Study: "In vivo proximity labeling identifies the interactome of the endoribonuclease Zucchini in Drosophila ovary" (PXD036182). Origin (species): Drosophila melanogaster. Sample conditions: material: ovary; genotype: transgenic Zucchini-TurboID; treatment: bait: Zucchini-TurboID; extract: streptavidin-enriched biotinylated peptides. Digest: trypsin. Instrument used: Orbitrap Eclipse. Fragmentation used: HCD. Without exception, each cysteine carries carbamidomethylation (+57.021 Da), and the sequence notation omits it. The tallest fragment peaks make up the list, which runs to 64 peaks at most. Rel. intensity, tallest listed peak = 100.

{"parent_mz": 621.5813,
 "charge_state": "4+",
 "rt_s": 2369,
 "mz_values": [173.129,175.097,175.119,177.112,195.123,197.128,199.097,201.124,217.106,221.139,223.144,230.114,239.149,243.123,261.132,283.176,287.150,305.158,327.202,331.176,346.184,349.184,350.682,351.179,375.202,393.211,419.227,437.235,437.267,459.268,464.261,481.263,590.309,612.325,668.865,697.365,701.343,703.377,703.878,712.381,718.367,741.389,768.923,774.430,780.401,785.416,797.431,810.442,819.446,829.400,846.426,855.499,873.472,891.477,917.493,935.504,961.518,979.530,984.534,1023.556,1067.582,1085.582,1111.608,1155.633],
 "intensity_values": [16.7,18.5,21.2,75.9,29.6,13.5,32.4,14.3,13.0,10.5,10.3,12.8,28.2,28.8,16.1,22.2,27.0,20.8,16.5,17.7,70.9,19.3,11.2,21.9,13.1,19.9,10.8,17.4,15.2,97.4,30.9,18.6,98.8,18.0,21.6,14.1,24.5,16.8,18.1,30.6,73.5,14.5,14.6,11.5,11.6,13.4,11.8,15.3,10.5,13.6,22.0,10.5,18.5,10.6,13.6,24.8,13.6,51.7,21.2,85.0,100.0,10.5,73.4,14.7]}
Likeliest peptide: GGVHITTNKSEVLSLTQQMIGNR
P(correct): 99%
Modified residues: none | Molecular formula: C104H179N33O35S | Intensity explained: 38% | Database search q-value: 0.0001 | Organism: Drosophila melanogaster | Neutral mass: 2482.296 Da
Peak labels: 175.119 -> y1+ | 346.184 -> y3+ | 351.179 -> b4+ | 459.268 -> y4+ | 464.261 -> b5+ | 590.309 -> y5+ | 612.325 -> b12++ | 668.865 -> b13++ | 701.343 -> y6-NH3+ | 703.377 -> b14-H2O++ | 703.878 -> b14-H2O++ isotope | 712.381 -> b14++ | 718.367 -> y6+ | 768.923 -> b15++ | 780.401 -> b8+ | 810.442 -> b16-H2O++ | 819.446 -> b16++ | 829.400 -> y7-NH3+ | 846.426 -> y7+ | 891.477 -> b9-NH3+